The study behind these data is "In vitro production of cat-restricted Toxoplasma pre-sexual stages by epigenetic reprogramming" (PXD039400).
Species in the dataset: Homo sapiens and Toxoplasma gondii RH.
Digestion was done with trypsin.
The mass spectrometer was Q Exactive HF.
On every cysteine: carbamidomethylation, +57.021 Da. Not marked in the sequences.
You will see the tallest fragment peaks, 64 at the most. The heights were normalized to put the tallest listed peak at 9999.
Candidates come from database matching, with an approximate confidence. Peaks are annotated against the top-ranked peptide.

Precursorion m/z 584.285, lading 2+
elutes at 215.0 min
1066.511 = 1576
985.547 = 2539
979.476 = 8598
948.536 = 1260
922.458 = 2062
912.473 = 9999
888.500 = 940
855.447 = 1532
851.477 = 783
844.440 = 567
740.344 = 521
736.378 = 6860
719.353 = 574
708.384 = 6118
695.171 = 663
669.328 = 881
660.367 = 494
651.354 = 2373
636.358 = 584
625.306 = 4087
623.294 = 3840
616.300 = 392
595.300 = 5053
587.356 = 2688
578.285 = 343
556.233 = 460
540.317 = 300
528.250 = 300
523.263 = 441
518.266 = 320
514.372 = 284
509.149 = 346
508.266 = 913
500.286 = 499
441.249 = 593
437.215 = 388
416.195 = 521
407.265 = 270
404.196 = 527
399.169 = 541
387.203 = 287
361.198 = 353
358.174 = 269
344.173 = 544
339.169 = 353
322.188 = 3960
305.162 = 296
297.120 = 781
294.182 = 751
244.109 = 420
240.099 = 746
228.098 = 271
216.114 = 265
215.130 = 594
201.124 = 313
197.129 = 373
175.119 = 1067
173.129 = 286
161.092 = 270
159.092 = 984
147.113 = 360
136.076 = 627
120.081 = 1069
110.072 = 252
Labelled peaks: y1 +R = 175.119, y2 +F = 322.188, y3 +D = 437.215, y4 +W = 623.294, y5 +L = 736.378, y6 +W = 922.458, y7 +G = 979.476, y8 +S = 1066.511, y2-NH3 = 305.162, y5-NH3 = 719.353, b3-H2O = 228.098, a2 = 161.092, imm. F = 120.081, imm. W = 159.092
Candidates, best first:
  TSGWLWDFR [high]
Elemental formula: C56H74N14O14
Backbone bonds with an ion: 8 of 8
Protein: DHHC zinc finger domain-containing protein (BN1205_014050, B9PY64)
Position in protein: 720-728
Protein's organism: Toxoplasma gondii
Residues whose order the peaks leave open: none